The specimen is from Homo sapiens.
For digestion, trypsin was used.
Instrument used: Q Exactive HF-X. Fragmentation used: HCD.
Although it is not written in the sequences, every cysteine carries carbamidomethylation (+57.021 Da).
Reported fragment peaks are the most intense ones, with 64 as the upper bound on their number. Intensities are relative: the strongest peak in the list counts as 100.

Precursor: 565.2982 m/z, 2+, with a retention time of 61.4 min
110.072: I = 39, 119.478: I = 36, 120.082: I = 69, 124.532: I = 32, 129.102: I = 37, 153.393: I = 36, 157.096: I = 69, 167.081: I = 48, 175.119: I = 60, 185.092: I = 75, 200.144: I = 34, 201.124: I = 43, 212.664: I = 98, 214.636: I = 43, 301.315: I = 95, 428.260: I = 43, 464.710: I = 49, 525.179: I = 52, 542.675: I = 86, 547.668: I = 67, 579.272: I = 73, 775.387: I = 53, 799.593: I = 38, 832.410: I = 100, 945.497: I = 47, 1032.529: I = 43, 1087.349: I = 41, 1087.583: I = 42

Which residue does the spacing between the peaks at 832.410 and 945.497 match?
The spacing comes out at 113.087. That corresponds to leucine or isoleucine (L/I), residue mass 113.084.

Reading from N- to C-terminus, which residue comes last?
Arginine, symbol R.

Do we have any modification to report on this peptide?
No modification to report.

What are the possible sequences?
1. PSLGPVCPFR | 99%

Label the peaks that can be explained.
| m/z | ion |
|---|---|
| 120.082 | imm(F) |
| 157.096 | a2 |
| 167.081 | b2-H2O |
| 175.119 | y1 |
| 185.092 | b2 |
| 201.124 | int. SL |
| 579.272 | y4 |
| 775.387 | y6 |
| 832.410 | y7 |
| 945.497 | y8 |
| 1032.529 | y9 |